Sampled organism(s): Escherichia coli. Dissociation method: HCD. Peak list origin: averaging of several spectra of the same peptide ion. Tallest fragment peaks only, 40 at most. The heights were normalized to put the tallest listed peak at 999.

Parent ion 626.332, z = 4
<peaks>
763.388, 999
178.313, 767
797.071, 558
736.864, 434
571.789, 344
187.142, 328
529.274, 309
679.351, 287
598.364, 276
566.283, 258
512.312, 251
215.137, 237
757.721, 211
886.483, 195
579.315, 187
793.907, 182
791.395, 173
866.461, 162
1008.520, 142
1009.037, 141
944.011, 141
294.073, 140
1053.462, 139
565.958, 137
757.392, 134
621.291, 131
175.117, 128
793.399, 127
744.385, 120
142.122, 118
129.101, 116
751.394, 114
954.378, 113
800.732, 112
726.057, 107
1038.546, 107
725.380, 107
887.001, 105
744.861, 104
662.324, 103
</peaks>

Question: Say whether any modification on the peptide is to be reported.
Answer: No, none to report.

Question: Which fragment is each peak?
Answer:
175.117	y1
579.315	y4
866.461	y7
1038.546	y9
751.394	y13(2+)
886.483	y16(2+)
944.011	y17(2+)
1008.520	y18(2+)
725.380	y20(3+)
744.385	y21(3+)
763.388	y22(3+)
797.071	y23(3+)
215.137	b2
187.142	a2
1009.037	y18(2+) 13C

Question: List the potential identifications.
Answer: {"LTGGSAEDAAKRGHLTASTVIQYR": "high"}

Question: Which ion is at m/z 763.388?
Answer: Ion: y22(3+). m/z: 763.388. Corresponds to the last 22 residues (GGSAEDAAKRGHLTASTVIQYR), charge 3+.

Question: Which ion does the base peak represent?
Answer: The peak at m/z 763.388 is the ion y22(3+), which here means the last 22 residues (GGSAEDAAKRGHLTASTVIQYR), charge 3+.

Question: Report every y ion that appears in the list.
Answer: y1, y4, y7, y9, y13, y16, y17, y18, y20, y21, y22 and y23.

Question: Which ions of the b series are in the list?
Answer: b2.